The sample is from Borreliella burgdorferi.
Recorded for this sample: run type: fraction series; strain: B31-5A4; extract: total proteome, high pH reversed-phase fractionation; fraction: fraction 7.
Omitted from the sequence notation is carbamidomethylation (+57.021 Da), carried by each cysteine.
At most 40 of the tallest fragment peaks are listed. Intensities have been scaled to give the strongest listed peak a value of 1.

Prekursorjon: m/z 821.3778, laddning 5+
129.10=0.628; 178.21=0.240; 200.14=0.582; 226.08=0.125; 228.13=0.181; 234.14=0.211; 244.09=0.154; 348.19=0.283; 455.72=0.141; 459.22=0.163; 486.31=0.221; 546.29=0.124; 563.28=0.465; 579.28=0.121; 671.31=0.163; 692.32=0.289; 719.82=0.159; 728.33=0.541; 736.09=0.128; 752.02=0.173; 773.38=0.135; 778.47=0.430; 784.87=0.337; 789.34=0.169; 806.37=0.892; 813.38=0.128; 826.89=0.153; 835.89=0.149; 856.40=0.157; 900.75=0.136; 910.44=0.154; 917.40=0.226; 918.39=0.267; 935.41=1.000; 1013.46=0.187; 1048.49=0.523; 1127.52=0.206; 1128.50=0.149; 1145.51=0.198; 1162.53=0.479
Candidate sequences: unidentified
Neutral mass: 4101.853 Da